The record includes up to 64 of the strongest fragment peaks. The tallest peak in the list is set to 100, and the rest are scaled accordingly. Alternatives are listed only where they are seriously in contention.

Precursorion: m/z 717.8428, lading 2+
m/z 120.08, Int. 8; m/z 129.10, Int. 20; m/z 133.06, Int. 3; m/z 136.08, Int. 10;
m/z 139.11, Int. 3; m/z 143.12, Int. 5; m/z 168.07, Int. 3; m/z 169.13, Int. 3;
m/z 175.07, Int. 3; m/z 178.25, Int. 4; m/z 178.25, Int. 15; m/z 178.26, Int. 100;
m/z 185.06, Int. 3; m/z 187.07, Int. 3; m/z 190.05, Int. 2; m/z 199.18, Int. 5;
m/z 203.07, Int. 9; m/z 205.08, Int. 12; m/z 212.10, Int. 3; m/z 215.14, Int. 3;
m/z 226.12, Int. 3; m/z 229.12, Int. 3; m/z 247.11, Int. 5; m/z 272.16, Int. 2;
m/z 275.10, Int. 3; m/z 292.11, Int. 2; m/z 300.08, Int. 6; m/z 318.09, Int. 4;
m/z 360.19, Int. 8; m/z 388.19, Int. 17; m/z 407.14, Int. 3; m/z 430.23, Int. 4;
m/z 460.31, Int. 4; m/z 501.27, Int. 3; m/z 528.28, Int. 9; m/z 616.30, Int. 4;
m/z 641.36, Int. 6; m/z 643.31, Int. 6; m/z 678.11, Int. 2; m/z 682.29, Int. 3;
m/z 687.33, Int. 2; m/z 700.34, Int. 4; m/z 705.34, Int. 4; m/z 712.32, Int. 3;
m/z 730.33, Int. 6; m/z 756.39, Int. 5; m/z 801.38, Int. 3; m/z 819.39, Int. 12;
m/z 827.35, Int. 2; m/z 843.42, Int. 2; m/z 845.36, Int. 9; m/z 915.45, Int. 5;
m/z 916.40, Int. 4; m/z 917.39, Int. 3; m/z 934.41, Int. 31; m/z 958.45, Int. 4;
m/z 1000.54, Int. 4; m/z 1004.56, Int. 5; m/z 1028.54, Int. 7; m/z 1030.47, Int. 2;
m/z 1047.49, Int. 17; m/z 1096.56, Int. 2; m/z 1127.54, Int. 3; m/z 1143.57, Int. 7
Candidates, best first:
1) [Gln->pyro-Glu]-QYIIDNKGIDSDA	99%
Modified residues: cyclisation to pyroglutamate on the N-terminus
Elemental formula: C62H95N15O24
Protein: Cathepsin S (CTSS, P25774)
Protein positions: 190-202
Taxon: Homo sapiens
Measured neutral mass: 1433.671 Da
Order taken from the database: Q1-Y2, K7-G8, D12-A13
Fragment assignments:
m/z 120.08, Int. 8 "n/a"; m/z 129.10, Int. 20 "n/a"; m/z 133.06, Int. 3 "n/a"; m/z 136.08, Int. 10 "Imm-Y";
m/z 139.11, Int. 3 "n/a"; m/z 143.12, Int. 5 "n/a"; m/z 168.07, Int. 3 "n/a"; m/z 169.13, Int. 3 "n/a";
m/z 175.07, Int. 3 "n/a"; m/z 178.25, Int. 4 "n/a"; m/z 178.25, Int. 15 "n/a"; m/z 178.26, Int. 100 "n/a";
m/z 185.06, Int. 3 "n/a"; m/z 187.07, Int. 3 "y2-H2O"; m/z 190.05, Int. 2 "n/a"; m/z 199.18, Int. 5 "n/a";
m/z 203.07, Int. 9 "n/a"; m/z 205.08, Int. 12 "y2"; m/z 212.10, Int. 3 "n/a"; m/z 215.14, Int. 3 "n/a";
m/z 226.12, Int. 3 "n/a"; m/z 229.12, Int. 3 "n/a"; m/z 247.11, Int. 5 "a2"; m/z 272.16, Int. 2 "n/a";
m/z 275.10, Int. 3 "b2"; m/z 292.11, Int. 2 "y3"; m/z 300.08, Int. 6 "int DSD-H2O"; m/z 318.09, Int. 4 "int DSD";
m/z 360.19, Int. 8 "a3"; m/z 388.19, Int. 17 "b3"; m/z 407.14, Int. 3 "y4"; m/z 430.23, Int. 4 "n/a";
m/z 460.31, Int. 4 "n/a"; m/z 501.27, Int. 3 "b4"; m/z 528.28, Int. 9 "n/a"; m/z 616.30, Int. 4 "b5";
m/z 641.36, Int. 6 "n/a"; m/z 643.31, Int. 6 "n/a"; m/z 678.11, Int. 2 "n/a"; m/z 682.29, Int. 3 "n/a";
m/z 687.33, Int. 2 "y7-H2O"; m/z 700.34, Int. 4 "n/a"; m/z 705.34, Int. 4 "y7"; m/z 712.32, Int. 3 "b6-H2O";
m/z 730.33, Int. 6 "b6"; m/z 756.39, Int. 5 "n/a"; m/z 801.38, Int. 3 "y8-H2O"; m/z 819.39, Int. 12 "y8";
m/z 827.35, Int. 2 "n/a"; m/z 843.42, Int. 2 "n/a"; m/z 845.36, Int. 9 "n/a"; m/z 915.45, Int. 5 "b8";
m/z 916.40, Int. 4 "y9-H2O"; m/z 917.39, Int. 3 "y9-NH3"; m/z 934.41, Int. 31 "y9"; m/z 958.45, Int. 4 "n/a";
m/z 1000.54, Int. 4 "a9"; m/z 1004.56, Int. 5 "n/a"; m/z 1028.54, Int. 7 "b9"; m/z 1030.47, Int. 2 "y10-NH3";
m/z 1047.49, Int. 17 "y10"; m/z 1096.56, Int. 2 "n/a"; m/z 1127.54, Int. 3 "n/a"; m/z 1143.57, Int. 7 "b10"

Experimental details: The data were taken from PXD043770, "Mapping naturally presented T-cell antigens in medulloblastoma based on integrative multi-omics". The sample was taken from Homo sapiens. Conditions of this sample: material: brain tumor tissue; clinical group: medulloblastoma; extract: HLA class II immunoprecipitation (Tü39 and L243). The workflow contained no protease digestion step. Fragmentation: HCD; instrument: Orbitrap Fusion Lumos.